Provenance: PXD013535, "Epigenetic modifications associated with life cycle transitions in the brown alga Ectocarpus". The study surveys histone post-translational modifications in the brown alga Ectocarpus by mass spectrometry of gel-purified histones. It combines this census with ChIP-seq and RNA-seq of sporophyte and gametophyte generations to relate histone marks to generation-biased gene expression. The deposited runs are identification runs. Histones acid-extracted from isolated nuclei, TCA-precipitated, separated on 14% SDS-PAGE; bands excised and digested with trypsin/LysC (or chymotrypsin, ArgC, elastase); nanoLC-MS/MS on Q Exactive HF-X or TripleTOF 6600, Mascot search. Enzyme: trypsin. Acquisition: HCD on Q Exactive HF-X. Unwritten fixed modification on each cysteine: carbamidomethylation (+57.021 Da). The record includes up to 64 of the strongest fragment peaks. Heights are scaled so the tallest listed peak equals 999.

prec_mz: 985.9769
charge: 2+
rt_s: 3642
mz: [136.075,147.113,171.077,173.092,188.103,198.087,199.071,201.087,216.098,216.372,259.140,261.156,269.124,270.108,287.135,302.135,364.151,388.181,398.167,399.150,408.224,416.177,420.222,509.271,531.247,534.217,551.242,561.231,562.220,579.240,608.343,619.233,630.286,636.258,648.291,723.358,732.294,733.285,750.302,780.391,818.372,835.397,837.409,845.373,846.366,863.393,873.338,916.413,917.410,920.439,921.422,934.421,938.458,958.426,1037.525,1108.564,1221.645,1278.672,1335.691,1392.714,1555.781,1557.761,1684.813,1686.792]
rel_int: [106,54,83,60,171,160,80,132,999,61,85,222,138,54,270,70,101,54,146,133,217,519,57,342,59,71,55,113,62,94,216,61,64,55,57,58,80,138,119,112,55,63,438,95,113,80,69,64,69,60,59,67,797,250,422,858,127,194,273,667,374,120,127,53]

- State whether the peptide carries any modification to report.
  None.

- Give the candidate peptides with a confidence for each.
  NTAEYGGGIAVTGGDVTFNK, 99%

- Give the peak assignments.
  b2 216.098, y11 1108.564, y9 938.458, y15 1392.714, b4 416.177, y8 837.409, y10 1037.525, y16 1555.781, y4 509.271, y14 1335.691, b3 287.135, y2 261.156, y3 408.224, y5 608.343, y13 1278.672, a2 188.103, b2-H2O 198.087, b4-H2O 398.167, b3-H2O 269.124, b8-NH3 733.285, b4-NH3 399.150, internal-AE 201.087, y12 1221.645, y17 1684.813, b8 750.302, b5-H2O 561.231, b9-NH3 846.366, y7 780.391, immonium Y 136.075, internal-AEY 364.151, b9-H2O 845.373, b5 579.240, a3 259.140, b2-NH3 199.071, b8-H2O 732.294, b9 863.393, internal-TAE 302.135, b10-NH3 917.410, b10 934.421, b10-H2O 916.413, a9 835.397, b5-NH3 562.220, b6-NH3 619.233, y9-H2O 920.439, internal-TA 173.092, y9-NH3 921.422, b6 636.258, a5 551.242, b3-NH3 270.108, y1 147.113, a4 388.181